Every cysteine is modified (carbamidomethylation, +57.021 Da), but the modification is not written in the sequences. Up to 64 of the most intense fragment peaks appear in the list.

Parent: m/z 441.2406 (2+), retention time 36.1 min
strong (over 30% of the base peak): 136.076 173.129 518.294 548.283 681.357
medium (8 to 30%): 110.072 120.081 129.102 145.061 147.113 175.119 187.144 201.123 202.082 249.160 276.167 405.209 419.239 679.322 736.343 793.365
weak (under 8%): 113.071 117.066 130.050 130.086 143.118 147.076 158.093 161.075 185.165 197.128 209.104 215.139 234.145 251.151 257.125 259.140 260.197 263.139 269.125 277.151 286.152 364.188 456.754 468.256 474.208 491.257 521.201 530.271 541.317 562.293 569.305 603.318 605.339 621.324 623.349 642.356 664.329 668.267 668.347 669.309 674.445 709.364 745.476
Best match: SLYLETR - near certain
Formula: C39H64N10O13
Monoisotopic mass: 880.4654 Da
Error: +1.4 ppm
Matched intensity: 48%
Source protein: Sentrin-specific protease 1 (SENP1, Q9P0U3)
Neutral mass: 880.467 Da
Residues whose order the peaks leave open: S1-L2
Peak labels:
136.076 → imm(Y)
158.093 → y1-NH3
173.129 → a2
175.119 → y1
201.123 → b2
259.140 → y2-NH3
276.167 → y2
364.188 → b3
405.209 → y3
518.294 → y4
664.329 → y5-NH3
681.357 → y5

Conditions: Sample from Homo sapiens. Proteins were proteolysed with trypsin. Fragment ions were generated by HCD.